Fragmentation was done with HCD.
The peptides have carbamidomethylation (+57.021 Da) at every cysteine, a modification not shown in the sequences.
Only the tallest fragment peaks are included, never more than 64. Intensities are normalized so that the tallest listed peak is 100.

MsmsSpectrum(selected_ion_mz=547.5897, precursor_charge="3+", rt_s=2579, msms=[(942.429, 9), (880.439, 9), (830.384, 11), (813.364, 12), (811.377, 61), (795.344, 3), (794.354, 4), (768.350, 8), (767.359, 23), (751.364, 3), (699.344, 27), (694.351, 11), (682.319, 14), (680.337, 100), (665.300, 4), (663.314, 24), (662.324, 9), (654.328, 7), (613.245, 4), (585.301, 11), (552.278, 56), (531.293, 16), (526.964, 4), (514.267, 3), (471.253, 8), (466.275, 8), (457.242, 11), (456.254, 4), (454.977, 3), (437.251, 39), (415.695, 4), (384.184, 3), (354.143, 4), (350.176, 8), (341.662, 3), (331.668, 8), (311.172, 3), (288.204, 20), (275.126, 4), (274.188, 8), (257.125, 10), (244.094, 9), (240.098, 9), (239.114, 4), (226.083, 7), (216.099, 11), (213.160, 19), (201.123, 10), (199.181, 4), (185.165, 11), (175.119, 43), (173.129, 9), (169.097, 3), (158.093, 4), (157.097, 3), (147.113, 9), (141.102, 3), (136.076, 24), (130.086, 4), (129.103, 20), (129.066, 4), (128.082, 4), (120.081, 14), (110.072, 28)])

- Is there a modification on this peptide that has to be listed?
  No, none to report.

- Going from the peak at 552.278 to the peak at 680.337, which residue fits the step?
  Observed difference: 128.059. Matching residue: glutamine (Q). Residue mass: 128.059.

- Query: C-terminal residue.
  Arginine, i.e. R.

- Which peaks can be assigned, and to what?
  * 680.337 = y5
* 811.377 = y6
* 552.278 = y4
* 175.119 = y1
* 437.251 = y3
* 699.344 = b6
* 136.076 = Imm-Y
* 663.314 = y5-NH3
* 682.319 = b6-NH3
* 813.364 = b7-NH3
* 457.242 = b4
* 585.301 = b5
* 830.384 = b7
* 216.099 = internal SQ
* 201.123 = b2
* 257.125 = internal QQ
* 173.129 = a2
* 244.094 = internal QD
* 662.324 = y5-H2O
* 331.668 = y5-H2O++
* 274.188 = y2
* 158.093 = y1-NH3
* 794.354 = y6-NH3
* 311.172 = b3-H2O

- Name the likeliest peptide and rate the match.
  LSQQQNMMQDYVR, 0.99

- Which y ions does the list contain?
  y1, y2, y3, y4, y5 and y6.

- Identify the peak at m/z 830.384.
  Identity of m/z 830.384: b7 - the first 7 residues (LSQQQNM), charge 1+.

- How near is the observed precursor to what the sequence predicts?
  The calculated m/z comes out at 547.5888, for an error of +1.6 ppm.